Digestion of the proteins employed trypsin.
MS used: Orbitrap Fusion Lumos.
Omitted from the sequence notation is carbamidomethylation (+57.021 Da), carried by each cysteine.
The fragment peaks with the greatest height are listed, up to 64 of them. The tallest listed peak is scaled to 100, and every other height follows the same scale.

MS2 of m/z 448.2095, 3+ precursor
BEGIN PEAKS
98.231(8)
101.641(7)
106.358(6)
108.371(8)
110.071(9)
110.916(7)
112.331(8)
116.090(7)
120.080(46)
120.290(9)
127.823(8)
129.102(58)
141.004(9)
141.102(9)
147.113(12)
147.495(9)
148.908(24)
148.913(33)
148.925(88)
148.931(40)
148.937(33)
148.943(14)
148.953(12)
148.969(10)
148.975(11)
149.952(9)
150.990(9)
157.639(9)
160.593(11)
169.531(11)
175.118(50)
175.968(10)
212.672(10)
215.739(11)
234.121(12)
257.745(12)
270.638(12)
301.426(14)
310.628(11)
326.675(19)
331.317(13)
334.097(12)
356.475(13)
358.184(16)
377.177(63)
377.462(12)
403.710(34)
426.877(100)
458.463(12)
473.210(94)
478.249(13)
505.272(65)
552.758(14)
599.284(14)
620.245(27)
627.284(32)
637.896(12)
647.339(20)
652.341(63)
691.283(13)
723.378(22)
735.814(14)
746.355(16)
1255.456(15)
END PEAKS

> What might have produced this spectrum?
1) RSNDM[Oxidation]AFKSDR | confident

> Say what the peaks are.
ion	m/z
y1	175.118
y3	377.177
y4	505.272
y5	652.341
y5 2+	326.675
y6	723.378
b3	358.184
b4	473.210
b5	620.245
b5 2+	310.628
b6	691.283
b6-CH4SO	627.284
prec-CH4SO 3+	426.877
imm(F)	120.080